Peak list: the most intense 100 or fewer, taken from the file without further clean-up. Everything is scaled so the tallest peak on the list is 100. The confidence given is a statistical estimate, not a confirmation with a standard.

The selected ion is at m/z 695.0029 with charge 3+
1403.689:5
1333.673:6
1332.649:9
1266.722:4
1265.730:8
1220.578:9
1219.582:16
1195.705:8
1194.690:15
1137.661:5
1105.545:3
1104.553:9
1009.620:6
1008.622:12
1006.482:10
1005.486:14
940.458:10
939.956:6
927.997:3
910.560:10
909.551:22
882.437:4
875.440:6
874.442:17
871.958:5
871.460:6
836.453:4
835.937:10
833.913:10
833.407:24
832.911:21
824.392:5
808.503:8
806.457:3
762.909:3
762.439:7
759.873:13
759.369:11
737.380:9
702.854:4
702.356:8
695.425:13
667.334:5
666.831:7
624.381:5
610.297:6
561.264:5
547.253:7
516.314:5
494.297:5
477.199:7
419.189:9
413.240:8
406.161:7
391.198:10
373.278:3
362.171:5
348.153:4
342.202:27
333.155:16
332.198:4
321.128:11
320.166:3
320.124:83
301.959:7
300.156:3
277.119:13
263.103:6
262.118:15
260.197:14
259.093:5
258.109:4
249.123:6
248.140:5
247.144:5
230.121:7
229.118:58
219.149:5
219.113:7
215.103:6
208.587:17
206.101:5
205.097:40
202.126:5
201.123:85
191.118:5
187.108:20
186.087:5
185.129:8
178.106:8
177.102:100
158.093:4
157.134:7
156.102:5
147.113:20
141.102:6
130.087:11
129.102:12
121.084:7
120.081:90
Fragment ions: [(147.113, "y(1) +K"), (260.197, "y(2) +L"), (494.297, "y(4) +SF"), (737.380, "y(6) +NE"), (874.442, "y(7) +H"), (1005.486, "y(8) +M"), (1104.553, "y(9) +V"), (1219.582, "y(10) +D"), (610.297, "y(10)^2"), (1332.649, "y(11) +L"), (666.831, "y(11)^2"), (1403.689, "y(12) +A"), (702.356, "y(12)^2"), (759.369, "y(13)^2 +N"), (832.911, "y(14)^2 +F"), (882.437, "y(15)^2 +V"), (939.956, "y(16)^2 +D"), (205.097, "b(2) +GF"), (320.124, "b(3) +D"), (419.189, "b(4) +V"), (129.102, "y(1)-18"), (130.087, "y(1)-17"), (824.392, "y(14)-17^2"), (177.102, "a(2)"), (391.198, "a(4)"), (157.134, "internal-AL-28"), (158.093, "internal-NA-28"), (185.129, "internal-AL"), (186.087, "internal-NA"), (187.108, "internal-DV-28"), (215.103, "internal-DV"), (219.149, "internal-VF-28"), (247.144, "internal-VF"), (262.118, "internal-FN"), (263.103, "internal-FD"), (300.156, "internal-ALD"), (333.155, "internal-FNA"), (362.171, "internal-FDV"), (120.081, "imm. F"), (121.084, "imm. F+i"), (178.106, "a(2)+i"), (206.101, "b(2)+i"), (321.128, "b(3)+i"), (667.334, "y(11)^2+i"), (702.854, "y(12)^2+i"), (759.873, "y(13)^2+i"), (833.407, "y(14)^2+i"), (833.913, "y(14)^2+2i"), (875.440, "y(7)+i"), (940.458, "y(16)^2+i"), (1006.482, "y(8)+i"), (1220.578, "y(10)+i")]
Peptide candidates:
- GFDVFNALDVMHNESFLK, probability 99%
Elemental formula: C95H139N23O28S
Theoretical neutral mass: 2081.9881 Da
Intensity explained: 62%
Bond coverage: 14 of 17
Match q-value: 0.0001
Protein's organism: Arabidopsis thaliana
Neutral mass: 2081.987 Da
Order not fixed by the main ion series: G1-F2, N13-E14, S15-F16
Probable co-eluting peptide: DILAFEEAGEVTIANHLLK, 3+, precursor 695.04. Ions: b(2) 229.118, b(3) 342.202, y(3) 373.278, b(4) 413.240, y(5) 624.381, y(6) 695.425, y(7) 808.503, y(8) 909.551, y(9) 1008.622, y(10) 1137.661, y(11) 1194.690

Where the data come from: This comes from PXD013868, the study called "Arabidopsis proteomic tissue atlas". The sample was obtained from Arabidopsis thaliana. Protein digestion was performed with trypsin. Run on Q Exactive HF, fragmented with HCD.